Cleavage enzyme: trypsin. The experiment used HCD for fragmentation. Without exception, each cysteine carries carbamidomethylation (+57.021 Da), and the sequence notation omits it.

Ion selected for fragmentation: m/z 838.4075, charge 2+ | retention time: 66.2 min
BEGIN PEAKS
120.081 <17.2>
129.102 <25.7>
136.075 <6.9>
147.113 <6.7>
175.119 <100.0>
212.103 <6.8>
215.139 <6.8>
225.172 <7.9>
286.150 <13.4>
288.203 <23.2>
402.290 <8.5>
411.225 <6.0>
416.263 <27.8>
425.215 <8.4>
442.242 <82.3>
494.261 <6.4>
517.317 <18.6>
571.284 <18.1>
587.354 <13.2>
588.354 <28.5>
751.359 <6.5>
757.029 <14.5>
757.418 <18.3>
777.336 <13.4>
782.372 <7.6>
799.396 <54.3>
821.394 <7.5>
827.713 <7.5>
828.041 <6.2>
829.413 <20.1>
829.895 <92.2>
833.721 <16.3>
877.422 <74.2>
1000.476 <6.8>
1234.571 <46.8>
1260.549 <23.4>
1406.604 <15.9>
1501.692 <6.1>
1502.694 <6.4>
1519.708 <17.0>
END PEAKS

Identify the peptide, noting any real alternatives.
RIGDELDSNMELQR [0.99]

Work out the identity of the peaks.
175.119 → y1
416.263 → y3
877.422 → y7
1234.571 → y10
1519.708 → y13
442.242 → b4
571.284 → b5
799.396 → b7
1000.476 → b9
1260.549 → b11
1501.692 → b13
751.359 → b13 2+
286.150 → y2-NH3
1502.694 → y13-NH3
425.215 → b4-NH3
782.372 → b7-NH3
829.413 → parent-H2O 2+
829.895 → parent-NH3 2+